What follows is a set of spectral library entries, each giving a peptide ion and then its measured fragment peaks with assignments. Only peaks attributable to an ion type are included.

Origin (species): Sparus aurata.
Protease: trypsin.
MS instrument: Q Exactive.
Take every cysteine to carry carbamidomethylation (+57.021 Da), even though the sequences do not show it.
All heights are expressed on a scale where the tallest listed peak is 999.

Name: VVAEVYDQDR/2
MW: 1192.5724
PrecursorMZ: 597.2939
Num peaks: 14
84.045 508 immonium E-18
101.071 269 immonium Q
102.055 228 immonium E
136.076 290 immonium Y
171.149 999 a2
175.119 681 y1
199.144 468 b2
270.181 141 b3
300.155 135 internal VAE
418.204 193 y3
696.293 418 y5
795.359 307 y6
924.404 157 y7
995.442 669 y8
Estimated confidence: very high

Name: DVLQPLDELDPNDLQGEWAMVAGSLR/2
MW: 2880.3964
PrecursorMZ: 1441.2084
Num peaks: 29
215.101 230 b2
242.148 202 internal LQ
288.201 67 y2
326.169 156 internal PLD
328.184 139 b3
358.159 76 internal LDE
432.255 163 y4
455.211 155 internal PLDE
473.184 60 internal DELD
503.290 294 y5
568.295 76 internal PLDEL
602.358 133 y6
683.319 441 internal PLDELD
733.398 115 y7
804.436 132 y8
872.418 56 y16(2+)
990.510 121 y9
1176.573 210 y11
1304.634 82 y12
1305.637 103 y12 iso1
1417.710 114 y13
1418.719 140 y13 iso1
1725.831 60 y16-18
1726.806 63 y16-17
1743.837 747 y16
1744.838 999 b16-18
1858.864 188 y17
2426.137 102 y22
2427.150 181 y22 iso1
Estimated confidence: very high